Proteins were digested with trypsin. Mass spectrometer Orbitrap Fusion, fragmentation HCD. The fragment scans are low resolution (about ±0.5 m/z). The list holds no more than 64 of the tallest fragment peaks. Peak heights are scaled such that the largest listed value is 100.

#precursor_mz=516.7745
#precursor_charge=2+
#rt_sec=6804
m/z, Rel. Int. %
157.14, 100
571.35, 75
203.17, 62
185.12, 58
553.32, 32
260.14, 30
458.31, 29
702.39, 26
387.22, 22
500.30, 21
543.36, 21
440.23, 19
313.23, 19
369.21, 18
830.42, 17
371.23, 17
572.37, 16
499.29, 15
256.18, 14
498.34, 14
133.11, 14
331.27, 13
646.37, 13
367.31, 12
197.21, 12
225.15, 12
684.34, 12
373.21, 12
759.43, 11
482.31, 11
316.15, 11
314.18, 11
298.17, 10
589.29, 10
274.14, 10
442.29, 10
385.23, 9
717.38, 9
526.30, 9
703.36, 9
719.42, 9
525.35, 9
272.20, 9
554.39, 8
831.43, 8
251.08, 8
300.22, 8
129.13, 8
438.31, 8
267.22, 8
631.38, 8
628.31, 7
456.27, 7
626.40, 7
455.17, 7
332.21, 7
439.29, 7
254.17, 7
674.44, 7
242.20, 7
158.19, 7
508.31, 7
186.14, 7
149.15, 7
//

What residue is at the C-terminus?
Residue: alanine (A).

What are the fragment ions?
y2 +LA: 203.17
y3 +Q: 331.27
b2 +AL: 185.12
b3 +A: 256.18
b4 +D: 371.23
b5 +S: 458.31
b6 +L: 571.35
b7 +M: 702.39
b8 +Q: 830.42
y3-H2O: 313.23
y7-H2O: 759.43
b5-H2O: 440.23
b6-H2O: 553.32
b7-H2O: 684.34
a2: 157.14
a6: 543.36
a7: 674.44
b6-H2O iso1: 554.39
b6 iso1: 572.37
b7 iso1: 703.36

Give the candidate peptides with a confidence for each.
* ALADSLMQLA 99%